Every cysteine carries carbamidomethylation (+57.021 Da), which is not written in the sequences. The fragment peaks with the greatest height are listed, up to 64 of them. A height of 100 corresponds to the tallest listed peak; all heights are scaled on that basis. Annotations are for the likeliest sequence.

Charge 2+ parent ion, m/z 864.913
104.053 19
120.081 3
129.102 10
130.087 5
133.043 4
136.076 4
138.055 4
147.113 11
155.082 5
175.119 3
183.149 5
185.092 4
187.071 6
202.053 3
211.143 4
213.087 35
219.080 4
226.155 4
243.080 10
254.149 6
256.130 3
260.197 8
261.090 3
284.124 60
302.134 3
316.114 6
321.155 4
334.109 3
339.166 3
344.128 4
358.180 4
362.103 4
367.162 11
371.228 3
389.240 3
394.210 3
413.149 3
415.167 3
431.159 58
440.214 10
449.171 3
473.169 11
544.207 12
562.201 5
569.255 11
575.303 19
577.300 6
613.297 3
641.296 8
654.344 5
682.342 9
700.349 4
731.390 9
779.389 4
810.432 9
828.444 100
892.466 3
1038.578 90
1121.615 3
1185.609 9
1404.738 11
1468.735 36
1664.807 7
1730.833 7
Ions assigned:
m/z 828.44: y8
m/z 1038.58: y10
m/z 284.12: PDA internal
m/z 431.16: PDAM(ox) internal
m/z 1468.74: y14
m/z 213.09: PD internal
m/z 104.05: imm M
m/z 575.30: y5
m/z 544.21: b5
m/z 147.11: y1
m/z 1404.74: y14-64
m/z 473.17: b4
m/z 569.26: PGVGEE internal
m/z 440.21: PGVGE internal
m/z 243.08: b2-18
m/z 129.10: y1-18
m/z 810.43: y8-18
m/z 731.39: y7
m/z 1185.61: y11
m/z 641.30: PDAM(ox)PL internal
m/z 260.20: y2
m/z 254.15: PGV internal
m/z 316.11: GEE internal
m/z 187.07: DA internal
m/z 130.09: y1-17
m/z 155.08: PG internal
m/z 183.15: PL-28 internal
m/z 344.13: MPD internal
m/z 185.09: PD-28 internal
m/z 219.08: AM(ox) internal
m/z 358.18: M(ox)PL internal
m/z 211.14: PL internal
m/z 1121.62: y11-64
m/z 389.24: y3
m/z 334.11: DAM(ox) internal
m/z 371.23: y3-18
m/z 415.17: MPDA internal
m/z 261.09: b2
Suggested sequence: (ac)-SMPDAM(ox)PLPGVGEELK
ID confidence: 99%
Other candidates: -
Share of listed intensity explained: 84% | Bond coverage: 10 of 15 | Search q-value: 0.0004 | Source protein: S-adenosylhomocysteine hydrolase-like protein 1 (Ahcyl1, Q80SW1) | Protein positions: 2-17 | Taxon: Mus musculus

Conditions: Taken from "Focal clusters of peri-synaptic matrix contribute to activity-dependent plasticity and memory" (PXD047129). Taxon: Mus musculus. Digestion was done with trypsin. The mass spectrometer was Q Exactive HF.